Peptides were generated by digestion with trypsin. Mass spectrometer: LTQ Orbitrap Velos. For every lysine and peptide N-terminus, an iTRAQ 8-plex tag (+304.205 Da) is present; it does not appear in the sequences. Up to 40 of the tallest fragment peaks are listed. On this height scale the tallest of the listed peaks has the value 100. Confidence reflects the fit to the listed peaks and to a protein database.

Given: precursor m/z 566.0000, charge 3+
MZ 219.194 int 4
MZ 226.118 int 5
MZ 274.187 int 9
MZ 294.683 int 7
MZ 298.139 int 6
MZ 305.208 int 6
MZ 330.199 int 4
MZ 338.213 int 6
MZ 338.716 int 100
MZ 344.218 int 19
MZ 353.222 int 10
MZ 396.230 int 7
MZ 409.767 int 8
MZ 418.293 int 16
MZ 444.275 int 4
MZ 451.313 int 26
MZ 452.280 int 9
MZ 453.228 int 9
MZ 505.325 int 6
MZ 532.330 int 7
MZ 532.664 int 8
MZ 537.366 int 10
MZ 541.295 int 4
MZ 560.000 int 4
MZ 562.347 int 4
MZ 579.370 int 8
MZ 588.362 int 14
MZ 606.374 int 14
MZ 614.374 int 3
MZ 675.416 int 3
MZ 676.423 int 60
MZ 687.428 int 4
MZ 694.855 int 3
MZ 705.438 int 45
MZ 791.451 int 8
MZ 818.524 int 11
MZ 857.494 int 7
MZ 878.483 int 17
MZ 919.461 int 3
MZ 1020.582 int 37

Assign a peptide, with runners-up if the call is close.
SLTVLSDPQK
Chance of being right: 0.90

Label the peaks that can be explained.
int. PQ: 226.118
cleaved tag: 305.208
y3-NH3++: 330.199
y3++: 338.716
y4++: 396.230
y1+: 451.313
b2+: 505.325
p-H2O+++: 560.000
y2-NH3+: 562.347
y2+: 579.370
b3-H2O+: 588.362
b3+: 606.374
y3+: 676.423
b4-H2O+: 687.428
b4+: 705.438
y4+: 791.451
b5+: 818.524
y5+: 878.483
b7+: 1020.582

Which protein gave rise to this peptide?
UTP-monosaccharide-1-phosphate uridylyltransferase (PTTT1_LOCUS11130, A0A8J9S4W7), residues 7 to 16.